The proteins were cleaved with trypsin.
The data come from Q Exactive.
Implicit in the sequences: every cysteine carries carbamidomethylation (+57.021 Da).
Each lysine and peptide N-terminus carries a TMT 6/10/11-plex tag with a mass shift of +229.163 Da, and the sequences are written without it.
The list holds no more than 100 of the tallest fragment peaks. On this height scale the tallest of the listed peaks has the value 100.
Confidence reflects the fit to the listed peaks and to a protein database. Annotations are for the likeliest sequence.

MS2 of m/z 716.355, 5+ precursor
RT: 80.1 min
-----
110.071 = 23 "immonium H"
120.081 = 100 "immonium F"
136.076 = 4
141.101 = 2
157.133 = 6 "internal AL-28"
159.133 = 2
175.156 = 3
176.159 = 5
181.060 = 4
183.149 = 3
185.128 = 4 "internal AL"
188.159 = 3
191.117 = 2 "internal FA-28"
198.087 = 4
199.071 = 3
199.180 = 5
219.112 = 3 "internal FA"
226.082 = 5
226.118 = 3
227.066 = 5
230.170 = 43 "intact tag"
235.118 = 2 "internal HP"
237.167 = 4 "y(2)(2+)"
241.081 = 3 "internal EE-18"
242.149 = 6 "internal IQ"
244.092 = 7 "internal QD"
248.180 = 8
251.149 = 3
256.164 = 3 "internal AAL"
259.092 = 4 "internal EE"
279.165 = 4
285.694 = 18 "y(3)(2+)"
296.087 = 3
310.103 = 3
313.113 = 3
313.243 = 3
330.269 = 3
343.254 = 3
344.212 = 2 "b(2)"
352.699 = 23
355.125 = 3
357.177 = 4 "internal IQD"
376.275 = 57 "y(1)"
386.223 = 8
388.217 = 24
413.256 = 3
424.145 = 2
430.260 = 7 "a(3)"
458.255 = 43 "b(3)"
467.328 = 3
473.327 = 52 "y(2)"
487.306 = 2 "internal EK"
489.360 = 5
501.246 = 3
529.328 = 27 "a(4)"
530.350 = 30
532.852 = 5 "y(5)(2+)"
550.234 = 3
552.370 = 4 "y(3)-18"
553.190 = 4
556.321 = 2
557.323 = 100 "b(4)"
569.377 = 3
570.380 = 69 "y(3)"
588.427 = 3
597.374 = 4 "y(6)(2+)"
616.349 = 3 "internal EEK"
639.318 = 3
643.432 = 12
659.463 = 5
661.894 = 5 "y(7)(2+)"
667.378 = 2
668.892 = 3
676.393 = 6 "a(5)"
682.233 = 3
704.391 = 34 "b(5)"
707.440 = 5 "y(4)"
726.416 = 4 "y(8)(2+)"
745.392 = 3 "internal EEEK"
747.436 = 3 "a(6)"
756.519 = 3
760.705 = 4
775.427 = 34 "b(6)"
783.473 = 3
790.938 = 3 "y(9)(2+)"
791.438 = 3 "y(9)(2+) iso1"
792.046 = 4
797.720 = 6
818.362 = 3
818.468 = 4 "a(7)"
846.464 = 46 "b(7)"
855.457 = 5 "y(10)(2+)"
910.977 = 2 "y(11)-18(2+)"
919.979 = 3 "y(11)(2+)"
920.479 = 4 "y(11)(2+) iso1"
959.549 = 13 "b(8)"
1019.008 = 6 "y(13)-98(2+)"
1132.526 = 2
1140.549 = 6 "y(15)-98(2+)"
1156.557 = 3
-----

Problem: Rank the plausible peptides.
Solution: GGNVFAALIQDQS[Phospho]EEEEEEEKHPPK, 99%

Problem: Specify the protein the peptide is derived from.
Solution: ATP-binding cassette sub-family F member 1 (ABCF1, Q8NE71), residues 128 to 152.